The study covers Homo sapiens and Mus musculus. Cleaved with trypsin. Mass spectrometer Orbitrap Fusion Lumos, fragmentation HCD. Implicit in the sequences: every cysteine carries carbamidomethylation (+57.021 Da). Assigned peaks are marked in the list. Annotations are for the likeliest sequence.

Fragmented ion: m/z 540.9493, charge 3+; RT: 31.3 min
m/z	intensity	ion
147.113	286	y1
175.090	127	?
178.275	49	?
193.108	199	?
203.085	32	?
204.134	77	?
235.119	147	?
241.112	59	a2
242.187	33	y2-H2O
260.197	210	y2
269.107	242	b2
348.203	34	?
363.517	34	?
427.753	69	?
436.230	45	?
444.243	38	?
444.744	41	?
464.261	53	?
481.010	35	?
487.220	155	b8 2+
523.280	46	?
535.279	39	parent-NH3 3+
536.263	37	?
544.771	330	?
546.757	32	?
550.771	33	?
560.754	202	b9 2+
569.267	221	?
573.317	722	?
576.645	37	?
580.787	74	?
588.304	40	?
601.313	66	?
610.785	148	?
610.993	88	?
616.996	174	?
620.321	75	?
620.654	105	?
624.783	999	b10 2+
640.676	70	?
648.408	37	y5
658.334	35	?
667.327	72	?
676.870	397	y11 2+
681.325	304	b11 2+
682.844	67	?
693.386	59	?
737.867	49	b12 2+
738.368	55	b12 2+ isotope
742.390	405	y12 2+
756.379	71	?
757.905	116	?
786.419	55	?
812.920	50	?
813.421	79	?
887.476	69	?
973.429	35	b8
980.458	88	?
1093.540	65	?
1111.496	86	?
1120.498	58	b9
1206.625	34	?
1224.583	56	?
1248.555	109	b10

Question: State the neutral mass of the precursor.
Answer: It comes to 1619.826 Da, via (m/z − 1.00728) × 3.

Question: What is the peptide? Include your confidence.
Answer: HMGYRQAEFQILK, probability 0.99

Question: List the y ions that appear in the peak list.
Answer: y1, y2, y5, y11 and y12.

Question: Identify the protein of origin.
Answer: MORC family CW-type zinc finger protein 4 (MORC4, Q8TE76, Homo sapiens), residues 831 to 843 (not unique: other genes encoding it, 1).